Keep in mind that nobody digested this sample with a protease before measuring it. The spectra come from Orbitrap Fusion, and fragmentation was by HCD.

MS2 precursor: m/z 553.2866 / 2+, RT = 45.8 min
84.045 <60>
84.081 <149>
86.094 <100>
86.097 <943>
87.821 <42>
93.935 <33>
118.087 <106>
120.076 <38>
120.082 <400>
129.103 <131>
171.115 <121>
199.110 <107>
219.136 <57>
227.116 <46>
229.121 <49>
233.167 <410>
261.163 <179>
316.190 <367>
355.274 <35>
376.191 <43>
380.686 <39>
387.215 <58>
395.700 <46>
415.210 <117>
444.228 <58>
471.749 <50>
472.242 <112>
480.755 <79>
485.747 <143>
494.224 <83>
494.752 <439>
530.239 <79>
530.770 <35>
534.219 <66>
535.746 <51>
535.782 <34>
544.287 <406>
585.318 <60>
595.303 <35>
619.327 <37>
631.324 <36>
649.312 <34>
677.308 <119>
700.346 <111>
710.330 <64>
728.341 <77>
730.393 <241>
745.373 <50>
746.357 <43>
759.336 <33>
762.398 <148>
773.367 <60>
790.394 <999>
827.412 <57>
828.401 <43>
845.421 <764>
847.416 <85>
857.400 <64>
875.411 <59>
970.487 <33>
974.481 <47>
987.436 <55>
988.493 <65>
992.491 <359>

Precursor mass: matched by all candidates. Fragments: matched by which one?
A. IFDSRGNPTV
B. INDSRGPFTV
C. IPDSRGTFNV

IFDSRGNPTV, labeled A. Count of matched b and y ions: 14 for A, 6 for B and 4 for C.

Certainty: 99%
Fragment ions: {"b7": 790.394, "immonium L/I": 86.097, "y8": 845.421, "b9^2": 494.752, "a2": 233.167, "precursor-H2O^2": 544.287, "immonium F": 120.082, "y3": 316.190, "y9": 992.491, "y7": 730.393, "b2": 261.163, "a7": 762.398, "b9-H2O^2": 485.747, "int. PT-CO": 171.115, "int. SRGN": 415.210, "int. PT": 199.110, "y1": 118.087, "b9": 988.493, "b7-NH3": 773.367, "b8^2": 444.228, "y8-H2O": 827.412, "y2": 219.136, "y9-H2O": 974.481, "b7^2": 395.700, "y8-NH3": 828.401, "b3": 376.191, "b5": 619.327, "b9-H2O": 970.487}